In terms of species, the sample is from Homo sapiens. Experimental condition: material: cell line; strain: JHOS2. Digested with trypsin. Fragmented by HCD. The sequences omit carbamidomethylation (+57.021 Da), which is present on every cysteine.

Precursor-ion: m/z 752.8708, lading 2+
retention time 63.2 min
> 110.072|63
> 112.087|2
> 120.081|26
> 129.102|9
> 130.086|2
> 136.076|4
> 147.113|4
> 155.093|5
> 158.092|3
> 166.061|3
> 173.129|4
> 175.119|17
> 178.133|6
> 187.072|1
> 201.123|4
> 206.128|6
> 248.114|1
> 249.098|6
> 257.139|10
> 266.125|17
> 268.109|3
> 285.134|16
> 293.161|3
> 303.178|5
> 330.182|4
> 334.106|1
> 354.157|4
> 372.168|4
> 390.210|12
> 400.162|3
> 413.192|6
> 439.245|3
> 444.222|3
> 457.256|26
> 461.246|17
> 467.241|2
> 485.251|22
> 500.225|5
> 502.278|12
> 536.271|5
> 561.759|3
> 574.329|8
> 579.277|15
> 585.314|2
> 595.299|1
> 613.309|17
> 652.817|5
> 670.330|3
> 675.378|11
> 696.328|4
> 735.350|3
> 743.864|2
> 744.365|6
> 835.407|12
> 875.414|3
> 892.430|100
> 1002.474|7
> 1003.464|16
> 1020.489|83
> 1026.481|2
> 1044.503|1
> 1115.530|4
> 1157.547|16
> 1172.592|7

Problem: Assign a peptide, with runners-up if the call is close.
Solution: LSFHQGCTIASQR (99%)

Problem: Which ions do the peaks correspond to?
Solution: {"immonium H": 110.072, "immonium R-NH3": 112.087, "immonium F": 120.081, "y1-NH3": 158.092, "a2": 173.129, "y1": 175.119, "b2": 201.123, "FH-CO internal": 257.139, "HQ internal": 266.125, "FH internal": 285.134, "y2": 303.178, "b3-H2O": 330.182, "SFH-H2O internal": 354.157, "SFH internal": 372.168, "y3": 390.210, "FHQ internal": 413.192, "y4-NH3": 444.222, "a4": 457.256, "y4": 461.246, "b4-H2O": 467.241, "b4": 485.251, "SFHQ internal": 500.225, "y5": 574.329, "y10^2+": 579.277, "a5": 585.314, "b5-H2O": 595.299, "b5": 613.309, "y11^2+": 652.817, "b6": 670.330, "y6": 675.378, "y12^2+": 696.328, "prec-H2O^2+": 743.864, "y7": 835.407, "y8": 892.430, "y9-H2O": 1002.474, "y9-NH3": 1003.464, "y9": 1020.489, "b9-H2O": 1026.481, "b10": 1115.530, "y10": 1157.547}

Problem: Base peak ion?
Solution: m/z: 892.430 | Ion: y8 | Description: the last 8 residues (GCTIASQR), charge 1+

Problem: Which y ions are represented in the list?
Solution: y1, y2, y3, y4, y5, y6, y7, y8, y9, y10, y11 and y12.

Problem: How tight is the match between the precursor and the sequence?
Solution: The error is +1.2 ppm, given a calculated m/z of 752.8699.